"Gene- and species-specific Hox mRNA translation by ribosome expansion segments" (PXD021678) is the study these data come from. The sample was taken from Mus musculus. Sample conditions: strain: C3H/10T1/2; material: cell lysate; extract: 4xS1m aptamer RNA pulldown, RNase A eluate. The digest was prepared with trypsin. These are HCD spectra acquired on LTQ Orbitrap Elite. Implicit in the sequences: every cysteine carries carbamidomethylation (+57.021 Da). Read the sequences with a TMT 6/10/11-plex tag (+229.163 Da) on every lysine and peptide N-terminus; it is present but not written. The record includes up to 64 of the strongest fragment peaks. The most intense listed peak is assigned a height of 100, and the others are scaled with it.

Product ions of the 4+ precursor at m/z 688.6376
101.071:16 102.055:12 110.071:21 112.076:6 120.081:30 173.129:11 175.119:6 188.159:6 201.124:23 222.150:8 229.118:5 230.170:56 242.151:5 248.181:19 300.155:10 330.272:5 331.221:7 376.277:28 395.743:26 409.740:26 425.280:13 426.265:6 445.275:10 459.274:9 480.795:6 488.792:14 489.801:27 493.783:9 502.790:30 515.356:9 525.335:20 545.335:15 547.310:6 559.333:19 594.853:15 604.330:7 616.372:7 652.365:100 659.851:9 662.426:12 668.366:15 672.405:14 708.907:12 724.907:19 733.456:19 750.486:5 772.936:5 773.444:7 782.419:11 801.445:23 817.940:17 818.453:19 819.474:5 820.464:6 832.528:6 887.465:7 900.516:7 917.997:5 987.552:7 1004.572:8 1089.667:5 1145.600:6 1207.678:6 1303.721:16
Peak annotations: y1 at 376.277; y4 at 750.486; y5^2+ at 425.280; y6^2+ at 489.801; y7^2+ at 547.310; y8^2+ at 604.330; y9^2+ at 668.366; y10^2+ at 724.907; y11^2+ at 782.419; y12^2+ at 817.940; y14^2+ at 917.997; b2^2+ at 222.150; b5^2+ at 409.740; b6^2+ at 459.274; b7 at 1004.572; b7^2+ at 502.790; b8^2+ at 559.333; b9^2+ at 594.853; b10 at 1303.721; b10^2+ at 652.365; b11^2+ at 708.907; b12^2+ at 772.936; b14^2+ at 887.465; y2-NH3 at 515.356; y3-NH3 at 662.426; y4-NH3 at 733.456; y5-NH3 at 832.528; y6-H2O^2+ at 480.795; y9-NH3^2+ at 659.851; b2-NH3 at 426.265; b3-NH3 at 525.335; b4-NH3 at 672.405; b5-NH3 at 801.445; b6-NH3 at 900.516; b7-NH3 at 987.552; b7-H2O^2+ at 493.783; internal SL-CO at 173.129; internal SL at 201.124; internal EV at 229.118; internal LQ at 242.151; internal LAD at 300.155; immonium Q at 101.071; immonium E at 102.055; immonium F at 120.081; whole tag at 230.170; b12^2+ 13C at 773.444
Plausible peptides:
- GRVFEVSLADLQNDEVAFRK - very high
Monoisotopic mass: 2750.5121 Da
Precursor error: +3.3 ppm
Intensity explained: 79%
Observed mass: 2750.521 Da
Order not fixed by the main ion series: G1-R2, V3-E5, A17-R19